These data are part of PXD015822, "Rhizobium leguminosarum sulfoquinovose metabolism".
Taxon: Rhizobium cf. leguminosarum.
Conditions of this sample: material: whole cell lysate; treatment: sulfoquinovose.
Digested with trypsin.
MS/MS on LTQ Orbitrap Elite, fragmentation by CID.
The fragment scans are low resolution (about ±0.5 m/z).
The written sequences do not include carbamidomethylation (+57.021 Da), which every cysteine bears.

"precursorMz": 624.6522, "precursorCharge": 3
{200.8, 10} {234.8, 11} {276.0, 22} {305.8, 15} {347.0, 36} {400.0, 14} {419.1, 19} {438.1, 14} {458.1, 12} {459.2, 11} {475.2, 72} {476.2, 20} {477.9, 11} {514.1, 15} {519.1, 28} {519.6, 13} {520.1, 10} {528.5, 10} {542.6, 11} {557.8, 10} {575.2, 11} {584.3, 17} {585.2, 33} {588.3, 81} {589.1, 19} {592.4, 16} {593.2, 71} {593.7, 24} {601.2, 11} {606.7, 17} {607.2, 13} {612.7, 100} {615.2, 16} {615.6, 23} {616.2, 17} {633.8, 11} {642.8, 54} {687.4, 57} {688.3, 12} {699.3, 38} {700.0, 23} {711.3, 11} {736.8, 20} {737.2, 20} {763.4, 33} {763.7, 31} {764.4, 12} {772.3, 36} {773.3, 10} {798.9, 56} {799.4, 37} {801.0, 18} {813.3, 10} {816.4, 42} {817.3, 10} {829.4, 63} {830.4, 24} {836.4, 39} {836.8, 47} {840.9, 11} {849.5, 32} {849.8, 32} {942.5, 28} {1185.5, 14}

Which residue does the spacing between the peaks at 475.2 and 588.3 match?
Subtraction gives 113.1, which matches the residue mass of leucine or isoleucine (L/I) (113.1).

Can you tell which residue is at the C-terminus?
Arginine [R].

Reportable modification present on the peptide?
Negative.

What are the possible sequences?
1. AEAQGKPADSTEVLQATR, very high

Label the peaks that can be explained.
276.0: y(2), 347.0: y(3), 475.2: y(4), 588.3: y(5), 687.4: y(6), 816.4: y(7), 736.8: y(14)(2+), 801.0: y(15)(2+), 836.8: y(16)(2+), 601.2: y(17)(3+), 400.0: b(4), 585.2: b(6), 1185.5: b(12), 593.2: b(12)(2+), 642.8: b(13)(2+), 699.3: b(14)(2+), 763.4: b(15)(2+), 798.9: b(16)(2+), 849.8: b(17)(2+), 584.3: b(12)-H2O(2+), 633.8: b(13)-H2O(2+), 476.2: y(4) 13C, 688.3: y(6) 13C, 817.3: y(7) 13C

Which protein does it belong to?
2-oxoglutarate dehydrogenase E1 component (DLJ82_2677, A0A2Z4YGA7, Rhizobium leguminosarum), residues 134 to 151; number of other genes with the same peptide: 11.